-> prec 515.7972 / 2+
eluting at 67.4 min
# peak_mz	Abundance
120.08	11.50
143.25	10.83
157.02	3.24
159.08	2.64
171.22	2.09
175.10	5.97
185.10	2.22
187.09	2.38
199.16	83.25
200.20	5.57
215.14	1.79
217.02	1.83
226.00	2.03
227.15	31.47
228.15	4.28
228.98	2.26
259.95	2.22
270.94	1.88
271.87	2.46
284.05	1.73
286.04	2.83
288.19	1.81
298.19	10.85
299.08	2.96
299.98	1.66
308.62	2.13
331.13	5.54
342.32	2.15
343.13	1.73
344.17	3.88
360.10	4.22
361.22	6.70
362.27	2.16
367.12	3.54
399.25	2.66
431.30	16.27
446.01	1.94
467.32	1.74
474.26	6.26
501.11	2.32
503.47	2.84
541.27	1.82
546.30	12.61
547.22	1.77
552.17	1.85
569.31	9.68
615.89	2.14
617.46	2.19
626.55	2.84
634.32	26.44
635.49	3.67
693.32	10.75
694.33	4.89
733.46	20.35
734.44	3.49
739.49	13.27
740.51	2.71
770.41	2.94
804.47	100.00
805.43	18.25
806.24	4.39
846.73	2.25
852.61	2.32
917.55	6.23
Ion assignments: [(175.10, "y1"), (361.22, "y2"), (474.26, "y3"), (634.32, "y4"), (733.46, "y5"), (804.47, "y6"), (917.55, "y7"), (227.15, "b2"), (298.19, "b3"), (157.02, "y1-H2O"), (344.17, "y2-NH3"), (199.16, "a2"), (159.08, "immonium W"), (362.27, "y2 isotope"), (635.49, "y4 isotope"), (734.44, "y5 isotope"), (805.43, "y6 isotope")]
Call: IIAVC(+57.02)IWR
Assignment confidence: very high
Explained intensity: 64%
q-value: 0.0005
Measured neutral mass: 1029.580 Da
Stretches of unproven order: none

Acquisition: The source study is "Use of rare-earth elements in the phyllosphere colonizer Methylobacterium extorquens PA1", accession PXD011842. Taxonomy: Methylorubrum extorquens PA1. Sample details: strain: PA1; material: bacterial cells. Peptides were generated by digestion with trypsin. Fragment spectra were generated by HCD and measured on Orbitrap Fusion. MS2 resolution: low (0.5 m/z tolerance).